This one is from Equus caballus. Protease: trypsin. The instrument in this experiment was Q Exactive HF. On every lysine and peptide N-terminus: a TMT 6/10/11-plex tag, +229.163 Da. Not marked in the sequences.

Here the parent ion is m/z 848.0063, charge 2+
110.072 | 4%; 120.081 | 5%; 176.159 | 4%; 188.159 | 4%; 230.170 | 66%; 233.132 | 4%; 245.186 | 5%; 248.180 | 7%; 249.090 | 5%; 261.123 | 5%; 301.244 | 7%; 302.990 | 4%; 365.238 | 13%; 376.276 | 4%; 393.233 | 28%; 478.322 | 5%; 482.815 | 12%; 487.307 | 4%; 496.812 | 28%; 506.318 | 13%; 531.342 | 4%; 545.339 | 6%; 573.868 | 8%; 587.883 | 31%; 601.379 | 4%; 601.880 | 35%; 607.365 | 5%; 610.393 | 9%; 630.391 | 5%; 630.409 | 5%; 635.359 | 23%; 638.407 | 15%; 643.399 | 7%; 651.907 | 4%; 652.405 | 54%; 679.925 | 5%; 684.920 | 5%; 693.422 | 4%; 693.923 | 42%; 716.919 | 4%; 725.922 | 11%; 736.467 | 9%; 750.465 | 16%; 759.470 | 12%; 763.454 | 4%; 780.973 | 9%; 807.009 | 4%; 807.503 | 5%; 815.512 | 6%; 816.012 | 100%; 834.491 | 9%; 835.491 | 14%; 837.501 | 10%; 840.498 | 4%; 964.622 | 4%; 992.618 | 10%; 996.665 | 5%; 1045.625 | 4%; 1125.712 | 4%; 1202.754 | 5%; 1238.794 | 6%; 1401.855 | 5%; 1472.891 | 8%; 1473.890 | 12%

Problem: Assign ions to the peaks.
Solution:
- 245.186: y2
- 393.233: b1
- 506.318: b2
- 635.359: b3
- 992.618: b4
- 545.339: b5++
- 1202.754: b6
- 601.880: b6++
- 652.405: b7++
- 725.922: b8++
- 996.665: y7-CH4SO
- 1125.712: y8-CH4SO
- 1238.794: y9-CH4SO
- 643.399: b7-H2O++
- 716.919: b8-H2O++
- 365.238: a1
- 478.322: a2
- 607.365: a3
- 964.622: a4
- 816.012: p-CH4SO++
- 230.170: whole tag

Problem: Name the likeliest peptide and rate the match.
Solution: YLEKPITM(+15.99)LL
Confidence: 99%

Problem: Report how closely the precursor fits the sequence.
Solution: The computed m/z is 848.0120; the error is therefore -6.7 ppm.